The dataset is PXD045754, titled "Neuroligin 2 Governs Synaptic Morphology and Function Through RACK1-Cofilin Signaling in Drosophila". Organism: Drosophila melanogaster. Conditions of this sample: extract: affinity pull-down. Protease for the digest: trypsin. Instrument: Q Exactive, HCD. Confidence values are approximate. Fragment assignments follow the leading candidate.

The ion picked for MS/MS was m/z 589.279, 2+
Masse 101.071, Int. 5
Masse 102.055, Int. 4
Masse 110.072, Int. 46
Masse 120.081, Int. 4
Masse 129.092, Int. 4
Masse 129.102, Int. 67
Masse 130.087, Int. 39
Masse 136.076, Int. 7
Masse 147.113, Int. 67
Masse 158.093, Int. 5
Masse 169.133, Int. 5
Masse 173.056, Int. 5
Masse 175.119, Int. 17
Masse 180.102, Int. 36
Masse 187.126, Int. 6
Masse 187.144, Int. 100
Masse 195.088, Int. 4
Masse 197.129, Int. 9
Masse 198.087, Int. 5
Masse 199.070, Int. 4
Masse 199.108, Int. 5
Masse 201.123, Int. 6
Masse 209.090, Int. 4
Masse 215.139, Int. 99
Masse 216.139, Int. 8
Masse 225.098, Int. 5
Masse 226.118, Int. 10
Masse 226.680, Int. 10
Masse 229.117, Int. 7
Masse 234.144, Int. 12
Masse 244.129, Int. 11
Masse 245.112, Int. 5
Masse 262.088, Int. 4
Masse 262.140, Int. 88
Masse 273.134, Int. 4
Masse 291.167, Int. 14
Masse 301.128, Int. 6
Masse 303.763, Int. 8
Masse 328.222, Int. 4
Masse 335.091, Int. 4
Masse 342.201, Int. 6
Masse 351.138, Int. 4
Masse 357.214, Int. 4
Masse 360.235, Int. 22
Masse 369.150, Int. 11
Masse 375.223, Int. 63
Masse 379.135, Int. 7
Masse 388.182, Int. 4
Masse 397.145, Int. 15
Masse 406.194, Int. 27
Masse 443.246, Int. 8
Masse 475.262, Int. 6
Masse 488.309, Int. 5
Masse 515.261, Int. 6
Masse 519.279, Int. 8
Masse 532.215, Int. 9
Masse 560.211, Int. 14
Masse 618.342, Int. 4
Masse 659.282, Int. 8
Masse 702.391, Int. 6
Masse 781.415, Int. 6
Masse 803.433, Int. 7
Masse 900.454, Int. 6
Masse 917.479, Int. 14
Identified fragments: 147.113 (y1 +K), 234.144 (y2 +S), 291.167 (y3 +G), 406.194 (y4 +N(deam)), 519.279 (y5 +I), 618.342 (y6 +V), 781.415 (y7 +Y), 173.056 (b2 +DG), 397.145 (b4 +SH), 560.211 (b5 +Y), 659.282 (b6 +V), 129.102 (y1-H2O), 130.087 (y1-NH3), 388.182 (y4-H2O), 900.454 (y8-H2O), 379.135 (b4-H2O), 369.150 (a4), 532.215 (a5), 110.072 (Imm-H), 136.076 (Imm-Y)
Proposed sequence: DGSHYVIN(deam)GSK (prob. 99%)
Formula: C50H76N14O19
Calculated mass: 1176.5411 Da
Bonds covered: 8 of 10
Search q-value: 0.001
Neutral mass: 1176.543 Da